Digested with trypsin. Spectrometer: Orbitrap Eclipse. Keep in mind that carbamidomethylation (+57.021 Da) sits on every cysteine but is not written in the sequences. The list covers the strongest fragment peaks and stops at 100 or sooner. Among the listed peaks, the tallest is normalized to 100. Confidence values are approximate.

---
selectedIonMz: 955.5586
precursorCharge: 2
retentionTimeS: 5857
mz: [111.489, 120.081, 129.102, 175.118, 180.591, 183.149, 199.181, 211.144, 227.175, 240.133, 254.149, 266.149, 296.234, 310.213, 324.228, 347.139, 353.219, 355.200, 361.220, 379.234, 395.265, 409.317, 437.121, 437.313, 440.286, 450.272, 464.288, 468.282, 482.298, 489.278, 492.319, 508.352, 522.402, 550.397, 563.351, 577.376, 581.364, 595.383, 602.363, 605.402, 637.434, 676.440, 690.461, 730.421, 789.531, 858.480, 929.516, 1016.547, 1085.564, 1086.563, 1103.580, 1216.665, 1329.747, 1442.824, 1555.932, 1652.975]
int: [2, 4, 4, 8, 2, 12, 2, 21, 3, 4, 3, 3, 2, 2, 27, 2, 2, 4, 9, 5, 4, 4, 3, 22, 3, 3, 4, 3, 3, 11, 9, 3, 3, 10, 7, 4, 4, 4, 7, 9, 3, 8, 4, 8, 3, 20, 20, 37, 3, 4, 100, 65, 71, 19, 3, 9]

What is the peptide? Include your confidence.
1. ASVPLILISSAQQIQSVR	very strong

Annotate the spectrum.
mz,ion
175.118,y1
361.220,y3
489.278,y4
602.363,y5
730.421,y6
858.480,y7
929.516,y8
1016.547,y9
1103.580,y10
1216.665,y11
1329.747,y12
1442.824,y13
1652.975,y15
355.200,b4
468.282,b5
581.364,b6
1085.564,y10-H2O
1086.563,y10-NH3
240.133,b3-H2O
450.272,b5-H2O
563.351,b6-H2O
676.440,b7-H2O
440.286,a5
183.149,internal PL-CO
199.181,internal LI-CO
211.144,internal PL
227.175,internal LI
310.213,internal VPL
324.228,internal PLI
437.313,internal PLIL
550.397,internal PLILI

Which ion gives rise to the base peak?
The identity of the m/z 1103.580 peak is y10: the last 10 residues (SSAQQIQSVR), charge 1+.

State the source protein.
16S rRNA processing protein RimM (KIW84_071706, A0A9D4ZU32, Pisum sativum), residues 522 to 539.